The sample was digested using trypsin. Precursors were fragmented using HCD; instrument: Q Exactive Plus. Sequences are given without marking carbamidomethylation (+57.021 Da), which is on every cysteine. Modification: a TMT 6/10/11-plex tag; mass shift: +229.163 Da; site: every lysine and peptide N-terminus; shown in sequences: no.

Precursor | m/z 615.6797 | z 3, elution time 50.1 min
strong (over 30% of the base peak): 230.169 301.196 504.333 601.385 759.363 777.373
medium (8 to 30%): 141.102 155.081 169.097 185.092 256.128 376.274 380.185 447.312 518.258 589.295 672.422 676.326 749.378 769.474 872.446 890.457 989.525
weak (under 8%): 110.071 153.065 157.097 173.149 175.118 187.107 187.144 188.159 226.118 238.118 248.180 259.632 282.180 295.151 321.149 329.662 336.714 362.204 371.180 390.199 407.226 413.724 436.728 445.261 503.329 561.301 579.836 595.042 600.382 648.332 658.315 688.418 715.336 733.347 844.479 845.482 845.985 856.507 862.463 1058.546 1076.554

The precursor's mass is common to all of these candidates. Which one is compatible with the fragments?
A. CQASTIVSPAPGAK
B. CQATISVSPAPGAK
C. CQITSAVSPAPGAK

Selected: A, CQASTIVSPAPGAK.

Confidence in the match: 0.99
Peak annotations: 141.102 internal PA-CO, 155.081 internal PG, 157.097 internal SP-CO, 169.097 internal PA, 185.092 internal SP, 187.107 internal VS, 226.118 internal APG, 230.169 whole tag, 238.118 internal SPA-H2O, 256.128 internal SPA, 301.196 y4++, 336.714 y5++, 362.204 a1, 376.274 y1, 390.199 b1, 447.312 y2, 504.333 y3, 518.258 b2, 561.301 a3, 589.295 b3, 601.385 y4, 648.332 a4, 658.315 b4-H2O, 672.422 y5, 676.326 b4, 749.378 a5, 759.363 b5-H2O, 769.474 y6, 777.373 b5, 856.507 y7, 862.463 a6, 872.446 b6-H2O, 890.457 b6, 989.525 b7, 1058.546 b8-H2O, 1076.554 b8